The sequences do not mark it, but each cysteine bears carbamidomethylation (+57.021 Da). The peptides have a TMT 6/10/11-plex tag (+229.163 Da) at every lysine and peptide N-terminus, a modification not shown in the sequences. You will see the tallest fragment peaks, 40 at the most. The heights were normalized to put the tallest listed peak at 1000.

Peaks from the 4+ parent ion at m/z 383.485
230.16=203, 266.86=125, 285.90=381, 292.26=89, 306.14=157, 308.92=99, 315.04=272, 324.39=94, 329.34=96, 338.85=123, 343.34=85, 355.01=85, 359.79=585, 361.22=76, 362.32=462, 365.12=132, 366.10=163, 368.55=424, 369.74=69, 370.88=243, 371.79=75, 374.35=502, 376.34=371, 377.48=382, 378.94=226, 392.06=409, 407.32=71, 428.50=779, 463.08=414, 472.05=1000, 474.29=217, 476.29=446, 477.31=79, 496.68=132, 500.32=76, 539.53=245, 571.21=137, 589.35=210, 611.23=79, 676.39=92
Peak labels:
* 376.34 = y1 +K
* 266.86 = y2(2+) +R
* 324.39 = y3(2+) +D
* 359.79 = y4(2+) +A
* 428.50 = y5(2+) +H
* 285.90 = y5(3+)
* 472.05 = y6(2+) +S
* 315.04 = y6(3+)
* 329.34 = b1 +V
* 476.29 = b2 +F
* 589.35 = b3 +L
* 676.39 = b4 +S
* 338.85 = b4(2+)
* 407.32 = b5(2+) +H
* 500.32 = b7(2+) +AD
* 477.31 = b2+i
Peptide call: VFLSHADRK
Est. probability: 0.99
Molecular formula: C64[13C]8H117N17[15N]2O17 | Share of listed intensity explained: 48% | Backbone bonds with an ion: 8 of 8 | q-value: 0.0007 | Species: Homo sapiens | Neutral mass: 1529.911 Da | Stretches of unproven order: none

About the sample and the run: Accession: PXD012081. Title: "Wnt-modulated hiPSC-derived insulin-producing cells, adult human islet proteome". The sample derives from Homo sapiens. Recorded for this sample: run type: fraction series; material: hiPSC-derived pancreatic endocrine cells and adult pancreatic islets (mixed in TMT pool); extract: basic pH reversed-phase peptide fraction. Proteins were digested with trypsin. Measured on Orbitrap Fusion (CID). Expect fragment mass errors of up to 0.5 m/z.